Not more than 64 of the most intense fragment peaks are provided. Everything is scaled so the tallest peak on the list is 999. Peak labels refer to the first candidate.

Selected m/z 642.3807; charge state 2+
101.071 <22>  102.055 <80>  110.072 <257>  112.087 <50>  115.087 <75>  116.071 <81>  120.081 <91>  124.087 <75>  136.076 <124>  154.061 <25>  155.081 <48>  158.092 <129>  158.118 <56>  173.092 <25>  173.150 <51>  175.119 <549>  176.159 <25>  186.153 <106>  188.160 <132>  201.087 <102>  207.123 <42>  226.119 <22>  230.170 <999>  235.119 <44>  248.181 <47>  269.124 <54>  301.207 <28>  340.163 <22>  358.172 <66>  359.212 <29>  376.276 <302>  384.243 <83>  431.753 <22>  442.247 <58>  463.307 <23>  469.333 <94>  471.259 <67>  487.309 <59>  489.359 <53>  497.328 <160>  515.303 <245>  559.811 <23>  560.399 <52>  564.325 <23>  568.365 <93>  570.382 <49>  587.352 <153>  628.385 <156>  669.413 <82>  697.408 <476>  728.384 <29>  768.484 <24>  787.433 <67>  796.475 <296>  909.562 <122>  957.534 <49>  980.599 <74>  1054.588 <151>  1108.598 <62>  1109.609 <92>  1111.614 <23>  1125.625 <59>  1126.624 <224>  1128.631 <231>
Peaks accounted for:
- y1+ +R, 175.119
- y5+, 587.352
- y7+ +AE, 787.433
- y9+ +GL, 957.534
- b2+ +[TMT6plex]-PG, 384.243
- b3+ +L, 497.328
- b4+ +A, 568.365
- b5+ +E, 697.408
- b6+ +V, 796.475
- b7+ +I, 909.562
- b8+ +A, 980.599
- y1-NH3+, 158.092
- y3-NH3+, 358.172
- y4-NH3+, 471.259
- y8-NH3++, 442.247
- a3+, 469.333
- a5+, 669.413
- a6+, 768.484
- immonium E, 102.055
- immonium R-NH3, 112.087
- whole tag, 230.170
Sequence: [TMT6plex]-PGLAEVIAER
Probability: 0.99
Alternative assignments: n/a
Molecular formula: C54[13C]4H99N14[15N]O17
Theoretical neutral mass: 1282.7448 Da
Mass error: +1.6 ppm
Cleavages seen: 9 of 9
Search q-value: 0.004
From protein: Glycogen phosphorylase, muscle form (Pygm, Q9WUB3)
Species: Mus musculus
Observed mass: 1282.747 Da
Termini: one end was not made by the enzyme

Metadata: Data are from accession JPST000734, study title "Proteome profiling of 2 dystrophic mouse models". The sample was obtained from Mus musculus. Recorded for this sample: strain: C57BL/6 background; material: tibialis anterior muscle; health: mixed: healthy and Duchenne muscular dystrophy models; multiplexed genotypes: wild type, mdx, mdx52 (3 mice each); fraction: IEF fraction 50. Peptides were generated by digestion with trypsin. The spectra come from Q Exactive, and fragmentation was by HCD.